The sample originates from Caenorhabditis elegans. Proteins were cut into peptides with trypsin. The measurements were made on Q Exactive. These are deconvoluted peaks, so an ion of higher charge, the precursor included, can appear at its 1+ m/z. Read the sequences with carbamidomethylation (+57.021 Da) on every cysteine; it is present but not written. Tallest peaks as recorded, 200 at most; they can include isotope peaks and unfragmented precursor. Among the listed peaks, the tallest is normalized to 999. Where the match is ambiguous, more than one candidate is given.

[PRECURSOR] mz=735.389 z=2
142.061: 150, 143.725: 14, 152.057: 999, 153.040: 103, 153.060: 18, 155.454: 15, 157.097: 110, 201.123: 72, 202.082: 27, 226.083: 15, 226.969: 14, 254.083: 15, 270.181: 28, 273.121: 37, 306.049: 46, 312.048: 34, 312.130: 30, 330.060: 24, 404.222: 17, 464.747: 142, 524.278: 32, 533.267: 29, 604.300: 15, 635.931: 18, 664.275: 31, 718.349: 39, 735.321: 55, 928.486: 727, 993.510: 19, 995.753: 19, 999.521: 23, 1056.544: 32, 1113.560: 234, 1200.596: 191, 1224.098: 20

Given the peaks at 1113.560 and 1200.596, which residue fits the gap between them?
For a gap of 87.036, the match is serine (S), with residue mass 87.032.

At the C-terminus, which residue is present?
R = arginine.

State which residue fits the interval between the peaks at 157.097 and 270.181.
gap=113.084; residue=leucine or isoleucine (L/I); residue mass=113.084

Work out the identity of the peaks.
404.222 is y3 +TQR, 533.267 is y4 +E, 604.300 is y5 +A, 718.349 is y6 +N, 928.486 is y8 +PL, 464.747 is y8^2+, 999.521 is y9 +A, 1056.544 is y10 +G, 1113.560 is y11 +G, 1200.596 is y12 +S, 157.097 is b2 +GV, 270.181 is b3 +L, 524.278 is b7-H2O, 201.123 is internal-LS, 202.082 is internal-SGG, 273.121 is internal-SGGA

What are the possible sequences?
GVLSGGAPLNAETQR - 0.99

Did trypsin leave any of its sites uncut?
Zero.